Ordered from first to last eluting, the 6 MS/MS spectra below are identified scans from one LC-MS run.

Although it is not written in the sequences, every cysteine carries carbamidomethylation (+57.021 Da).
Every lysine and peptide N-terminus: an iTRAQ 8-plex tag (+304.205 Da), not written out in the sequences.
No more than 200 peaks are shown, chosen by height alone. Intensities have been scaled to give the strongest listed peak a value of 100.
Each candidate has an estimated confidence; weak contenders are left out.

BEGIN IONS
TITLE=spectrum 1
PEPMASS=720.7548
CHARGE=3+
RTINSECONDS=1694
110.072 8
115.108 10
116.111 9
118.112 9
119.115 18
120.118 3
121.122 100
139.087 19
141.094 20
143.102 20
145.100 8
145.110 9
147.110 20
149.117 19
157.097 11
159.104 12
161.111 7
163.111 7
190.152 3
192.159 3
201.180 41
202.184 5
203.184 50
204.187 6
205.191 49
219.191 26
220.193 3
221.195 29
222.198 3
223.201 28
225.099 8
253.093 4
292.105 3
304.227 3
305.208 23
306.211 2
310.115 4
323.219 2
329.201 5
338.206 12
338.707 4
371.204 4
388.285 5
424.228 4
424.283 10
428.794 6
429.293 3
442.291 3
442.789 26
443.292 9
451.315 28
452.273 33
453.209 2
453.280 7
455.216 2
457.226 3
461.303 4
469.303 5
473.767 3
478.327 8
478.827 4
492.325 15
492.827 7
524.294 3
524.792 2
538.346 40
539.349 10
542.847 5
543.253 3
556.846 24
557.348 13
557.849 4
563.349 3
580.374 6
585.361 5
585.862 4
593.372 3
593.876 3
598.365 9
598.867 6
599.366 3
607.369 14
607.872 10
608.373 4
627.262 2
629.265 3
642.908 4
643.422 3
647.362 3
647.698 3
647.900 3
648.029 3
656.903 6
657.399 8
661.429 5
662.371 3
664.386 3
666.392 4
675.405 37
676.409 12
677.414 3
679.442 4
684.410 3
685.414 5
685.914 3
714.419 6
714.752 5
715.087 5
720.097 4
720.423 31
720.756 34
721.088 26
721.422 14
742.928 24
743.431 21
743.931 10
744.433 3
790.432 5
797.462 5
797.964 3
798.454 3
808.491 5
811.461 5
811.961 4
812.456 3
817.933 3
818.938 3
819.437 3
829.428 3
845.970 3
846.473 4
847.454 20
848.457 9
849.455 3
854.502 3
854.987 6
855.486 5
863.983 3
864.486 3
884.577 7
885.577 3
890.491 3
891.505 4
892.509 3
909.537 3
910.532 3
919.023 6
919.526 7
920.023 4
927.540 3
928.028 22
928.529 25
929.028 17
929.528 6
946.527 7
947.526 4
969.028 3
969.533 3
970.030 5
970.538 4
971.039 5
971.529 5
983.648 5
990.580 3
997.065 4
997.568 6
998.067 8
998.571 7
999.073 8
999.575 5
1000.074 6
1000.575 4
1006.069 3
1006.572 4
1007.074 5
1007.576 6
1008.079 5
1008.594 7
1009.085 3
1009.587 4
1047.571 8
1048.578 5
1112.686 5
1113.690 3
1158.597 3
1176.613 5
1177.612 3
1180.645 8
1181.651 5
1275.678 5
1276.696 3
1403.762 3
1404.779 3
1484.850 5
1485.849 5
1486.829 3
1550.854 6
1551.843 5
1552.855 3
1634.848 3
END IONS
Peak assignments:
451.315: y1
538.346: y2
675.405: y3
338.206: y3^2
790.432: y4
847.454: y5
424.228: y5^2
946.527: y6
473.767: y6^2
1047.571: y7
524.294: y7^2
1176.613: y8
1275.678: y9
854.502: y10^2
452.273: b1
884.577: b2
442.789: b2^2
983.648: b3
492.325: b3^2
1112.686: b4
556.846: b4^2
607.369: b5^2
656.903: b6^2
685.414: b7^2
1484.850: b8
742.928: b8^2
811.461: b9^2
657.399: y3-H2O
329.201: y3-H2O^2
1158.597: y8-H2O
598.365: b5-H2O^2
647.900: b6-H2O^2
845.970: b10-H2O^2
424.283: a1
714.419: p-H2O^3
720.423: p^3
157.097: internal VG
225.099: internal HS
253.093: internal DH
310.115: internal GDH
110.072: H immonium
115.108: reporter ion
116.111: reporter ion
118.112: reporter ion
119.115: reporter ion
120.118: reporter ion
121.122: reporter ion
338.707: y3^2 M+1
443.292: b2^2 M+1
453.280: b1 M+1
492.827: b3^2 M+1
524.792: y7^2 M+1
539.349: y2 M+1
557.348: b4^2 M+1
557.849: b4^2 M+2
598.867: b5-H2O^2 M+1
599.366: b5-H2O^2 M+2
607.872: b5^2 M+1
608.373: b5^2 M+2
676.409: y3 M+1
677.414: y3 M+2
685.914: b7^2 M+1
714.752: p-H2O^3 M+1
715.087: p-H2O^3 M+2
720.756: p^3 M+1
721.088: p^3 M+2
721.422: p^3 M+3
743.431: b8^2 M+1
743.931: b8^2 M+2
744.433: b8^2 M+3
811.961: b9^2 M+1
812.456: b9^2 M+2
846.473: b10-H2O^2 M+1
848.457: y5 M+1
849.455: y5 M+2
885.577: b2 M+1
947.526: y6 M+1
1048.578: y7 M+1
1113.690: b4 M+1
1177.612: y8 M+1
1485.849: b8 M+1
Likeliest peptide: FKVETVGDHSK via the M+1 peak (high, 99%)
Share of listed intensity explained: 51%
Stretches of unproven order: none

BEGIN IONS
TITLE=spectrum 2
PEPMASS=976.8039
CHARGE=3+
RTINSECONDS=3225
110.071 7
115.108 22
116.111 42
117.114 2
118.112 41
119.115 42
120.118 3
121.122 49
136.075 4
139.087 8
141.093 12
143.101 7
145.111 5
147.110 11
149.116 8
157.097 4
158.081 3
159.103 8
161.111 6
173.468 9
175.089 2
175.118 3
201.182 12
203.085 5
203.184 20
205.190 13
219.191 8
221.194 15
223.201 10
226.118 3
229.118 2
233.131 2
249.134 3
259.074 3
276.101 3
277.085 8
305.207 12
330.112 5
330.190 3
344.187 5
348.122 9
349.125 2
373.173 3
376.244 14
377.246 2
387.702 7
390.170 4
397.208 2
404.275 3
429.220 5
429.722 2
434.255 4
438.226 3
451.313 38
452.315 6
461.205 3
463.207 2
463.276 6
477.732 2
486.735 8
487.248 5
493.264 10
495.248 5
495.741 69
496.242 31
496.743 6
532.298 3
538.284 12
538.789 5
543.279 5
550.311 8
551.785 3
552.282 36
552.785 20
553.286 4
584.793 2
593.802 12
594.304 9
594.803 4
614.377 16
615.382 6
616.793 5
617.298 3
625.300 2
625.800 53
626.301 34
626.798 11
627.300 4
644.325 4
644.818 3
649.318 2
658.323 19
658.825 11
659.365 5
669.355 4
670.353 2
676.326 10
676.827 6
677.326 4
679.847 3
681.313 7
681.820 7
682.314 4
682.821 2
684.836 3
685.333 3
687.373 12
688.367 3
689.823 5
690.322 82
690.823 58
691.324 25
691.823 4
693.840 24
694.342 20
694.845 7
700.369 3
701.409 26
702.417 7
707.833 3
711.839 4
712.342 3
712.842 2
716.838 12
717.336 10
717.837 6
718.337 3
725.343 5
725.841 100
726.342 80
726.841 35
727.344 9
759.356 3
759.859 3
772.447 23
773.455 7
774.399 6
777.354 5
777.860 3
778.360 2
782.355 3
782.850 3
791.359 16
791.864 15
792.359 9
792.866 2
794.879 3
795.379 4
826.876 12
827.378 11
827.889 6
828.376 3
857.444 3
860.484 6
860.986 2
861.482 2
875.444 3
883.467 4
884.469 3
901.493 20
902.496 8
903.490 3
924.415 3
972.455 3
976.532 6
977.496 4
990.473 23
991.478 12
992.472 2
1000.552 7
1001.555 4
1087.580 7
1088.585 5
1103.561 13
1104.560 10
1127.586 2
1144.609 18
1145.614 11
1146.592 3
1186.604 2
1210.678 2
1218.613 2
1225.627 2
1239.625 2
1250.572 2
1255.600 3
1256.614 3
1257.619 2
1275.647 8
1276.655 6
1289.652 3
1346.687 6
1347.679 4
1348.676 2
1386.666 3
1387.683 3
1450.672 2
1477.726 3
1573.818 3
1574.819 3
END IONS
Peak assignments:
451.313: y1
614.377: y2
701.409: y3
772.447: y4
901.493: y5
1000.552: y6
1087.580: y7
1144.609: y8
1275.647: y9
1346.687: y10
1477.726: y11
376.244: b1
463.276: b2
550.311: b3
687.373: b4
344.187: b4^2
774.399: b5
387.702: b5^2
875.444: b6
438.226: b6^2
990.473: b7
495.741: b7^2
1103.561: b8
552.282: b8^2
625.800: b9^2
690.322: b10^2
1450.672: b11
725.841: b11^2
791.359: b12^2
826.876: b13^2
1127.586: y8-NH3
532.298: b3-H2O
669.355: b4-H2O
857.444: b6-H2O
429.220: b6-H2O^2
972.455: b7-H2O
486.735: b7-H2O^2
543.279: b8-H2O^2
616.793: b9-H2O^2
681.313: b10-H2O^2
1386.666: b11-CH4SO
716.838: b11-H2O^2
782.355: b12-H2O^2
175.089: internal AM-CO
203.085: internal AM
229.118: internal DL
259.074: internal M[Oxidation]E-H2O
276.101: internal MGS
277.085: internal M[Oxidation]E
330.112: internal M[Oxidation]EA-H2O
348.122: internal M[Oxidation]EA
461.205: internal LM[Oxidation]EA
110.071: H immonium
136.075: Y immonium
115.108: reporter ion
116.111: reporter ion
117.114: reporter ion
118.112: reporter ion
119.115: reporter ion
120.118: reporter ion
121.122: reporter ion
349.125: internal M[Oxidation]EA M+1
377.246: b1 M+1
429.722: b6-H2O^2 M+1
452.315: y1 M+1
496.242: b7^2 M+1
496.743: b7^2 M+2
552.785: b8^2 M+1
553.286: b8^2 M+2
615.382: y2 M+1
617.298: b9-H2O^2 M+1
626.301: b9^2 M+1
626.798: b9^2 M+2
627.300: b9^2 M+3
670.353: b4-H2O M+1
681.820: b10-H2O^2 M+1
690.823: b10^2 M+1
691.324: b10^2 M+2
691.823: b10^2 M+3
702.417: y3 M+1
717.336: b11-H2O^2 M+1
717.837: b11-H2O^2 M+2
718.337: b11-H2O^2 M+3
726.342: b11^2 M+1
726.841: b11^2 M+2
727.344: b11^2 M+3
773.455: y4 M+1
782.850: b12-H2O^2 M+1
791.864: b12^2 M+1
792.359: b12^2 M+2
792.866: b12^2 M+3
827.378: b13^2 M+1
902.496: y5 M+1
991.478: b7 M+1
1001.555: y6 M+1
1088.585: y7 M+1
1104.560: b8 M+1
1145.614: y8 M+1
1276.655: y9 M+1
1347.679: y10 M+1
1348.676: y10 M+2
Likeliest peptide: ASSHSTDLM[Oxidation]EAMAMGSVEASYK via the M+1 peak (high, 99%)
Share of listed intensity explained: 73%
Species: Sus scrofa
Stretches of unproven order: none

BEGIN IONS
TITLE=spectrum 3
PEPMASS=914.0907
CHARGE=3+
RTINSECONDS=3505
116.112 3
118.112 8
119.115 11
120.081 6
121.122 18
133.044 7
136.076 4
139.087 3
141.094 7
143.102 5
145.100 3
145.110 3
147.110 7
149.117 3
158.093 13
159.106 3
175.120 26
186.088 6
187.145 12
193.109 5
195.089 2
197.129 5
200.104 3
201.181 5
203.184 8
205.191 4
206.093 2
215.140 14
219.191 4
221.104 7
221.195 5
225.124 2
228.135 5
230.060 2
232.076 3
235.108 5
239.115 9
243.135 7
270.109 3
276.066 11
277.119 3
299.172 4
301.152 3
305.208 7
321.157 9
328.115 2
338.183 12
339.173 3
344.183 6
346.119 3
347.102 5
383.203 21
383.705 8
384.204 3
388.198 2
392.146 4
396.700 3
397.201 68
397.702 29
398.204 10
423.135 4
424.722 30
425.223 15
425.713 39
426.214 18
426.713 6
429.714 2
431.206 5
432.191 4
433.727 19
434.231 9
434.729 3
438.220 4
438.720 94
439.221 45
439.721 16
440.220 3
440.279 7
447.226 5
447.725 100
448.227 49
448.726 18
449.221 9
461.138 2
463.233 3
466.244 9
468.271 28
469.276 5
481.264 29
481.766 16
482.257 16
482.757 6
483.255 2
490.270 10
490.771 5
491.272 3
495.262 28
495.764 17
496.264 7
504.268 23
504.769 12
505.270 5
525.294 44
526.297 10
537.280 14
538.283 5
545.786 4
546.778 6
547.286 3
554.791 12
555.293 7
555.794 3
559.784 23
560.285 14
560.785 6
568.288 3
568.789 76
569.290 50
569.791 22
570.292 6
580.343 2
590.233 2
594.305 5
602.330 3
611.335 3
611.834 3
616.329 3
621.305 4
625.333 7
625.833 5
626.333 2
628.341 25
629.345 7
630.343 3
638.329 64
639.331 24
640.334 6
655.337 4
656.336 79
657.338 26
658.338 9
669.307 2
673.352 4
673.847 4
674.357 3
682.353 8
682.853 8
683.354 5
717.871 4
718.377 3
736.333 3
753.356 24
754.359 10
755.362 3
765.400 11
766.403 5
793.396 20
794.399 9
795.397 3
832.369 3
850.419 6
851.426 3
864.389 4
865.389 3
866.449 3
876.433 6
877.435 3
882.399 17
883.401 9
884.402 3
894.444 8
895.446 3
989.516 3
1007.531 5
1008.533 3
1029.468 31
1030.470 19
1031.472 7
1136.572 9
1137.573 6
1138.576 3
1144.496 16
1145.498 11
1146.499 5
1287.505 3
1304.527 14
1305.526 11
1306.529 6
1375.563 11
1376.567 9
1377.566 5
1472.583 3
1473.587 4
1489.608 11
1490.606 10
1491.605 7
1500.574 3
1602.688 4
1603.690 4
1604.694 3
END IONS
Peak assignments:
175.120: y1
338.183: y2
466.244: y3
537.280: y4
638.329: y5
753.356: y6
882.399: y7
1029.468: y8
1144.496: y9
1304.527: y10
1375.563: y11
1489.608: y12
1602.688: y13
468.271: b1
525.294: b2
656.336: b3
793.396: b4
397.201: b4^2
894.444: b5
447.725: b5^2
1007.531: b6
504.268: b6^2
1136.572: b7
568.789: b7^2
625.333: b8^2
682.353: b9^2
717.871: b10^2
158.093: y1-NH3
321.157: y2-NH3
449.221: y3-NH3
621.305: y5-NH3
736.333: y6-NH3
864.389: y7-H2O
1287.505: y10-NH3
1472.583: y12-NH3
388.198: b4-H2O^2
876.433: b5-H2O
438.720: b5-H2O^2
989.516: b6-H2O
495.262: b6-H2O^2
559.784: b7-H2O^2
616.329: b8-H2O^2
673.352: b9-H2O^2
673.847: b9-NH3^2
440.279: a1
628.341: a3
765.400: a4
866.449: a5
186.088: internal NA
187.145: internal TL-CO
197.129: internal TL-H2O
200.104: internal AQ
215.140: internal TL
221.104: internal HT-H2O
225.124: internal LE-H2O
228.135: internal IN
232.076: internal AC
239.115: internal HT
243.135: internal LE
276.066: internal CD
277.119: internal FE
299.172: internal INA
301.152: internal TAQ
344.183: internal TLE
346.119: internal NAC
347.102: internal ACD
392.146: internal DFE
423.135: internal CDF
133.044: C(cam) immonium
136.076: Y immonium
116.112: reporter ion
118.112: reporter ion
119.115: reporter ion
121.122: reporter ion
397.702: b4^2 M+1
398.204: b4^2 M+2
439.221: b5-H2O^2 M+1
439.721: b5-H2O^2 M+2
440.220: b5-H2O^2 M+3
448.227: b5^2 M+1
448.726: b5^2 M+2
469.276: b1 M+1
495.764: b6-H2O^2 M+1
496.264: b6-H2O^2 M+2
504.769: b6^2 M+1
505.270: b6^2 M+2
526.297: b2 M+1
538.283: y4 M+1
560.285: b7-H2O^2 M+1
560.785: b7-H2O^2 M+2
569.290: b7^2 M+1
569.791: b7^2 M+2
570.292: b7^2 M+3
625.833: b8^2 M+1
626.333: b8^2 M+2
629.345: a3 M+1
630.343: a3 M+2
639.331: y5 M+1
640.334: y5 M+2
657.338: b3 M+1
658.338: b3 M+2
682.853: b9^2 M+1
683.354: b9^2 M+2
718.377: b10^2 M+1
754.359: y6 M+1
755.362: y6 M+2
766.403: a4 M+1
794.399: b4 M+1
795.397: b4 M+2
865.389: y7-H2O M+1
877.435: b5-H2O M+1
883.401: y7 M+1
884.402: y7 M+2
895.446: b5 M+1
1008.533: b6 M+1
1030.470: y8 M+1
1031.472: y8 M+2
1137.573: b7 M+1
1138.576: b7 M+2
1145.498: y9 M+1
1146.499: y9 M+2
1305.526: y10 M+1
1306.529: y10 M+2
1376.567: y11 M+1
1377.566: y11 M+2
1473.587: y12-NH3 M+1
1490.606: y12 M+1
1491.605: y12 M+2
1603.690: y13 M+1
1604.694: y13 M+2
Likeliest peptide: YGMHTLEINACDFEDTAQYR via the M+2 peak (high, 99%)
Share of listed intensity explained: 79%
Stretches of unproven order: none

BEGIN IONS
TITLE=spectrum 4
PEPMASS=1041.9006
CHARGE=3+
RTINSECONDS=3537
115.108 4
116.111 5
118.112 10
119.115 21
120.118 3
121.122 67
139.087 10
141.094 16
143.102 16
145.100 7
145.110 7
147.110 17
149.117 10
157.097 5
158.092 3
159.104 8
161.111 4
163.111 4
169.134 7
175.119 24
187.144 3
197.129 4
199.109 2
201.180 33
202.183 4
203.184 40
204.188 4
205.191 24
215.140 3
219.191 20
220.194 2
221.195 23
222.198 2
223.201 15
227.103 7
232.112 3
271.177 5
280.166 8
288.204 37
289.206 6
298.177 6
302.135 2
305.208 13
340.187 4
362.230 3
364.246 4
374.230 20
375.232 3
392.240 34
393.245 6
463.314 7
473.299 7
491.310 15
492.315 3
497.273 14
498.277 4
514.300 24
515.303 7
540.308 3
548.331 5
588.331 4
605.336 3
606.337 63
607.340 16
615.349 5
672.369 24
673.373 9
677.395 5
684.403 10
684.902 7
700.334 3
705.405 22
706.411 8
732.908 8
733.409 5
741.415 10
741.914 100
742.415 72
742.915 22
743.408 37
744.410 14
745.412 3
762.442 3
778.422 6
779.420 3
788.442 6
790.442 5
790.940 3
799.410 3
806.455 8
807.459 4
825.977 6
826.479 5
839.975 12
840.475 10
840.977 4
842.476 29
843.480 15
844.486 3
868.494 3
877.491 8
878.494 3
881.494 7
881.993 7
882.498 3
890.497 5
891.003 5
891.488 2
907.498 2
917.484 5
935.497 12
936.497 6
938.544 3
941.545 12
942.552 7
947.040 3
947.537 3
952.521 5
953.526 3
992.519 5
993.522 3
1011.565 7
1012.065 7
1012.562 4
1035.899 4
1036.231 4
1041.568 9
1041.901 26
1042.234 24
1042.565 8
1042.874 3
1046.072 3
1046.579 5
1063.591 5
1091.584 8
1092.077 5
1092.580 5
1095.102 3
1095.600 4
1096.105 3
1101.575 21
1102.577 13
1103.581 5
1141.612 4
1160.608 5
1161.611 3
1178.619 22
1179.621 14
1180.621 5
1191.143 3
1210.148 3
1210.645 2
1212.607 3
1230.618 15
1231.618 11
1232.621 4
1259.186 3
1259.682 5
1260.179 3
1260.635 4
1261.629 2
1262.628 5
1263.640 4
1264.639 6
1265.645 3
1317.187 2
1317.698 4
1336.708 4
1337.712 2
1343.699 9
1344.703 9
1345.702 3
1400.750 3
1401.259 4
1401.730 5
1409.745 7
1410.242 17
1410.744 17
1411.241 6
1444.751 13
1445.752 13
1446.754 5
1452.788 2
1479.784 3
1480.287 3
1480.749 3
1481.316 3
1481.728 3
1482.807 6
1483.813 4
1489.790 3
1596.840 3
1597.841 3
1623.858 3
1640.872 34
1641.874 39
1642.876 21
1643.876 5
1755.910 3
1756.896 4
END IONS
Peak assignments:
175.119: y1
288.204: y2
514.300: y4
615.349: y5
672.369: y6
743.408: y7
842.476: y8
941.545: y9
1101.575: y10
1230.618: y11
1343.699: y12
1444.751: y13
1640.872: y15
1755.910: y16
1259.186: y20^2
392.240: b1
491.310: b2
606.337: b3
705.405: b4
806.455: b5
935.497: b6
684.403: b7^2
1482.807: b8
741.914: b8^2
790.442: b9^2
839.975: b10^2
890.497: b11^2
947.040: b12^2
1011.565: b13^2
1091.584: b14^2
158.092: y1-NH3
271.177: y2-NH3
497.273: y4-NH3
1212.607: y11-H2O
1623.858: y15-NH3
473.299: b2-H2O
588.331: b3-H2O
788.442: b5-H2O
917.484: b6-H2O
732.908: b8-H2O^2
881.494: b11-H2O^2
938.544: b12-NH3^2
1409.745: b21-NH3^2
364.246: a1
463.314: a2
907.498: a6
1035.899: p-NH3^3
1041.568: p^3
169.134: internal PV-CO
187.144: internal TL-CO
197.129: internal PV
199.109: internal TP
215.140: internal TL
227.103: internal PE
280.166: internal PVT-H2O
298.177: internal PVT
340.187: internal PEL
548.331: internal KD
700.334: internal PVTLEC
778.422: internal TEKD
115.108: reporter ion
116.111: reporter ion
118.112: reporter ion
119.115: reporter ion
120.118: reporter ion
121.122: reporter ion
289.206: y2 M+1
393.245: b1 M+1
492.315: b2 M+1
498.277: y4-NH3 M+1
515.303: y4 M+1
607.340: b3 M+1
673.373: y6 M+1
684.902: b7^2 M+1
706.411: b4 M+1
733.409: b8-H2O^2 M+1
742.415: b8^2 M+1
742.915: b8^2 M+2
744.410: y7 M+1
745.412: y7 M+2
779.420: internal TEKD M+1
790.940: b9^2 M+1
807.459: b5 M+1
840.475: b10^2 M+1
840.977: b10^2 M+2
843.480: y8 M+1
844.486: y8 M+2
881.993: b11-H2O^2 M+1
882.498: b11-H2O^2 M+2
891.003: b11^2 M+1
936.497: b6 M+1
942.552: y9 M+1
947.537: b12^2 M+1
1012.065: b13^2 M+1
1012.562: b13^2 M+2
1036.231: p-NH3^3 M+1
1041.901: p^3 M+1
1042.234: p^3 M+2
1042.565: p^3 M+3
1092.077: b14^2 M+1
1092.580: b14^2 M+2
1102.577: y10 M+1
1103.581: y10 M+2
1231.618: y11 M+1
1232.621: y11 M+2
1259.682: y20^2 M+1
1260.179: y20^2 M+2
1344.703: y12 M+1
1345.702: y12 M+2
1410.242: b21-NH3^2 M+1
1410.744: b21-NH3^2 M+2
1411.241: b21-NH3^2 M+3
1445.752: y13 M+1
1446.754: y13 M+2
1483.813: b8 M+1
1641.874: y15 M+1
1642.876: y15 M+2
1643.876: y15 M+3
Likeliest peptide: SVDVTEKDPVTLECVVAGTPELR via the M+1 peak (high, 99%)
Share of listed intensity explained: 72%
Stretches of unproven order: P20-E21

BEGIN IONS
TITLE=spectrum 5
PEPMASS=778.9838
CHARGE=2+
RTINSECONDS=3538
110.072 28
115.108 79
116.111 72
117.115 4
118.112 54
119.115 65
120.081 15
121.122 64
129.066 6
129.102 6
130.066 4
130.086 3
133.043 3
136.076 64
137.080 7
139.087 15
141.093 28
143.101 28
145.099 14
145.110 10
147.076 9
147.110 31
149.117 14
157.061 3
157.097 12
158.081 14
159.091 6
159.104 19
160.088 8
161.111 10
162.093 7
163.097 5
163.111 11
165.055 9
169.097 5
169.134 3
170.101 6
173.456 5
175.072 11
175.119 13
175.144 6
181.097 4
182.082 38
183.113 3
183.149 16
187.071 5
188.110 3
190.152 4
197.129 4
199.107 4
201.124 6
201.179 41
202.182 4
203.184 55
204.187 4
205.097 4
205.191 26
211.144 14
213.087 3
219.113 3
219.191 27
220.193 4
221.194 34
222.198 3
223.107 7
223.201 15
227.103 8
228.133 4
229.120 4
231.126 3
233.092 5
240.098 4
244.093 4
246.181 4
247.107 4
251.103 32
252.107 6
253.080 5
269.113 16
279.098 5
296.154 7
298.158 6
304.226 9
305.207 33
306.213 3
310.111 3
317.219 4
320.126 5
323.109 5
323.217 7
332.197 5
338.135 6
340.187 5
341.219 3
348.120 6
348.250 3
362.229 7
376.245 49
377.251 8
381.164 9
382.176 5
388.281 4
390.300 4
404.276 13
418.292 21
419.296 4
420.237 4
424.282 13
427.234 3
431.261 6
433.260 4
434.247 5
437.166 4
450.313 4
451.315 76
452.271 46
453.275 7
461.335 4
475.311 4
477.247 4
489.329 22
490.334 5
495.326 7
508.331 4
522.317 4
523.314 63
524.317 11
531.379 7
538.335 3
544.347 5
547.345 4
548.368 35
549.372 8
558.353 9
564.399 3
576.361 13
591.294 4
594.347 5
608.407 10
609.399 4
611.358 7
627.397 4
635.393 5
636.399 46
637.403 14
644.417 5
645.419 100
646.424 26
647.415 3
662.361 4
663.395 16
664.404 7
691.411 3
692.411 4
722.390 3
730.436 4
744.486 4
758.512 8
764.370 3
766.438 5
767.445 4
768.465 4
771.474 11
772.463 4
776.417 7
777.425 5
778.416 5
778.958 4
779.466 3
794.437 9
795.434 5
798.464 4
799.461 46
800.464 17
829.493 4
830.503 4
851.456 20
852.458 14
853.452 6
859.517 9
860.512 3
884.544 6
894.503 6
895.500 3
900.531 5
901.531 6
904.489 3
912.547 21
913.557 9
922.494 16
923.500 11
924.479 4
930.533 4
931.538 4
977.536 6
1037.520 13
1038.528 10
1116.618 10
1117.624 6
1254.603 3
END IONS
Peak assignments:
451.315: y1
548.368: y2
645.419: y3
758.512: y4
523.314: b2
636.399: b3
799.461: b4
912.547: b5
424.282: a1
495.326: a2
608.407: a3
884.544: a5
136.076: Y immonium
115.108: reporter ion
116.111: reporter ion
117.115: reporter ion
118.112: reporter ion
119.115: reporter ion
121.122: reporter ion
137.080: Y immonium M+1
524.317: b2 M+1
549.372: y2 M+1
637.403: b3 M+1
646.424: y3 M+1
800.464: b4 M+1
913.557: b5 M+1
Likeliest peptide: FAIYLPPK (high, 99%)
Share of listed intensity explained: 37%
Stretches of unproven order: F1-A2

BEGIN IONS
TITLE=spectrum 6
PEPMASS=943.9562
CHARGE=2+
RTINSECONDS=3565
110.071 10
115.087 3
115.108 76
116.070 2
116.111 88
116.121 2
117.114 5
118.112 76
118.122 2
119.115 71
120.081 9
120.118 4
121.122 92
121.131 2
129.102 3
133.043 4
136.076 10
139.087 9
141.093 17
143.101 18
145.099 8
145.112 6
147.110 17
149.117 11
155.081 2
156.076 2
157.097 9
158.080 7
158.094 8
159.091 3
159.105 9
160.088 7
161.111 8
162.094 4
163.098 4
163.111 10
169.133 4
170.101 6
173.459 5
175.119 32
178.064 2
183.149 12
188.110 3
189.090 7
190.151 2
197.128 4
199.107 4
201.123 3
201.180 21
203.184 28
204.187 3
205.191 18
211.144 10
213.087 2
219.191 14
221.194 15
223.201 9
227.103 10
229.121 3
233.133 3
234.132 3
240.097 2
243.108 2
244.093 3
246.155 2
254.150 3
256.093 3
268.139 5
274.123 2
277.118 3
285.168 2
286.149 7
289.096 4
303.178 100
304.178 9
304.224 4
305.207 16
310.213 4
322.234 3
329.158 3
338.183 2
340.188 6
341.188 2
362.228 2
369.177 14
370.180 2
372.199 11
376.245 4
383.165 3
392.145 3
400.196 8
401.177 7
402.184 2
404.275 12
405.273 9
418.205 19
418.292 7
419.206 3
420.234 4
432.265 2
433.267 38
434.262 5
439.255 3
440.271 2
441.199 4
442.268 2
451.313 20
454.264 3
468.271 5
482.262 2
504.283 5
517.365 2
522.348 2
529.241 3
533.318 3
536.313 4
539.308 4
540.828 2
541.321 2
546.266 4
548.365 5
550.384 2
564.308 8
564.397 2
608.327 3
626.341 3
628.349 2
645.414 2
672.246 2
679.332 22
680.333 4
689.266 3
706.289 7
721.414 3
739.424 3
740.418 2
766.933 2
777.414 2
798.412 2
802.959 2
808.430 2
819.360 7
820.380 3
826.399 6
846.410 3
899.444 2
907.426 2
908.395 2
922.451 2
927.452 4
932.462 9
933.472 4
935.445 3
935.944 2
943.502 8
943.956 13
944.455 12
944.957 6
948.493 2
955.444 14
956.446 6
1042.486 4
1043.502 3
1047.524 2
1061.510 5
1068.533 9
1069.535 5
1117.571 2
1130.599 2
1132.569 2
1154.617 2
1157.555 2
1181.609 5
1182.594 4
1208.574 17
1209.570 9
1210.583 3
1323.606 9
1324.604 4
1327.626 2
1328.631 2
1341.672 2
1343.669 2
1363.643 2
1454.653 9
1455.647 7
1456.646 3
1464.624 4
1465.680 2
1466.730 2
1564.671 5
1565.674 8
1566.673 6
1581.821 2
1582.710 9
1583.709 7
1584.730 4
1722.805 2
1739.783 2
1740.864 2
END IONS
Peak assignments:
175.119: y1
246.155: y2
303.178: y3
418.205: y4
546.266: y5
706.289: y6
932.462: y8
1061.510: y9
1208.574: y10
1323.606: y11
1454.653: y12
433.267: b1
564.308: b2
679.332: b3
826.399: b4
955.444: b5
1068.533: b6
1181.609: b7
1341.672: b8
158.094: y1-NH3
285.168: y3-H2O
286.149: y3-NH3
400.196: y4-H2O
401.177: y4-NH3
529.241: y5-NH3
689.266: y6-NH3
405.273: a1
536.313: a2
798.412: a4
927.452: a5
935.445: p-NH3^2
943.956: p^2
244.093: internal N[Deamidated]GA
392.145: internal DFE
133.043: C(cam) immonium
115.108: reporter ion
116.111: reporter ion
116.121: reporter ion
117.114: reporter ion
118.112: reporter ion
118.122: reporter ion
119.115: reporter ion
120.118: reporter ion
121.122: reporter ion
304.178: y3 M+1
402.184: y4-NH3 M+1
419.206: y4 M+1
680.333: b3 M+1
933.472: y8 M+1
935.944: p-NH3^2 M+1
944.455: p^2 M+1
944.957: p^2 M+2
956.446: b5 M+1
1069.535: b6 M+1
1209.570: y10 M+1
1210.583: y10 M+2
1324.604: y11 M+1
1455.647: y12 M+1
1456.646: y12 M+2
Likeliest peptide: QMDFELLCQN[Deamidated]GAR (high, 99%)
Share of listed intensity explained: 55%
Stretches of unproven order: none

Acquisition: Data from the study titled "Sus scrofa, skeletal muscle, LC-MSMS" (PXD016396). Sample origin: Sus scrofa domesticus. Weaned piglets were fed a control diet (1.31% lysine), a lysine-deficient diet (0.83%), or a lysine-deficient diet followed by rescue with the control level, to test whether satellite cells and the mTORC1 pathway mediate lysine-driven muscle growth. Longissimus dorsi muscle from day 28 was analysed by 8-plex iTRAQ proteomics, with the three diet groups multiplexed in each run. Conditions of this sample: run type: fraction series; strain: Duroc x Landrace x Large White crossbred; material: longissimus dorsi skeletal muscle; multiplexed diets: control (1.31% lysine), lysine deficiency (0.83% lysine), lysine rescue, pooled reference; fraction: 12. Protein digestion was performed with trypsin. Fragmentation: HCD; instrument: Orbitrap Fusion.